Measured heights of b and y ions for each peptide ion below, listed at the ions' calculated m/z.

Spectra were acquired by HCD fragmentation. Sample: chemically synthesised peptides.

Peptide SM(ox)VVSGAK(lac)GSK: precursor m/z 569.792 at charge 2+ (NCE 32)
147.113 (62) = y1,
234.145 (2) = y2,
235.075 (100) = b2,
291.166 (13) = y3,
334.143 (55) = b3,
433.212 (11) = b4,
453.223 (1) = b9^2,
491.282 (9) = y4,
562.320 (7) = y5,
619.341 (23) = y6,
648.302 (1) = b7,
706.373 (57) = y7,
805.441 (97) = y8,
904.510 (54) = y9,
905.440 (1) = b9

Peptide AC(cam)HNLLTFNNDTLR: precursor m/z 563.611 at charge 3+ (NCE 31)
175.119 (55) = y1,
232.075 (4) = b2,
288.203 (20) = y2,
298.634 (9) = b5^2,
366.685 (1) = y6^2,
369.134 (13) = b3,
389.251 (33) = y3,
405.700 (9) = b7^2,
440.220 (1) = y7^2,
483.177 (28) = b4,
490.743 (2) = y8^2,
504.278 (29) = y4,
593.277 (5) = b10^2,
596.261 (59) = b5,
618.321 (51) = y5,
650.791 (2) = b11^2,
701.314 (2) = b12^2,
709.345 (36) = b6,
729.378 (1) = y12^2,
732.363 (100) = y6,
809.394 (1) = y13^2,
810.393 (17) = b7,
879.432 (43) = y7,
957.461 (3) = b8,
980.480 (42) = y8,
1071.504 (1) = b9,
1093.564 (2) = y9

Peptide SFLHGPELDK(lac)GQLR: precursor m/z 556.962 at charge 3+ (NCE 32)
175.119 (21) = y1,
235.108 (8) = b2,
243.129 (7) = b4^2,
271.640 (1) = b5^2,
288.203 (15) = y2,
337.203 (9) = y5^2,
348.192 (1) = b3,
384.687 (2) = b7^2,
394.717 (2) = y6^2,
416.262 (14) = y3,
441.229 (3) = b8^2,
451.259 (6) = y7^2,
473.283 (100) = y4,
485.251 (21) = b4,
542.272 (6) = b5,
592.817 (2) = y10^2,
627.312 (1) = b11^2,
661.347 (1) = y11^2,
673.399 (38) = y5,
717.889 (2) = y12^2,
747.883 (1) = b13^2,
768.367 (33) = b7,
788.426 (35) = y6,
881.452 (6) = b8,
901.510 (6) = y7,
996.479 (13) = b9,
1030.553 (2) = y8,
1184.627 (5) = y10,
1196.595 (1) = b10,
1253.616 (1) = b11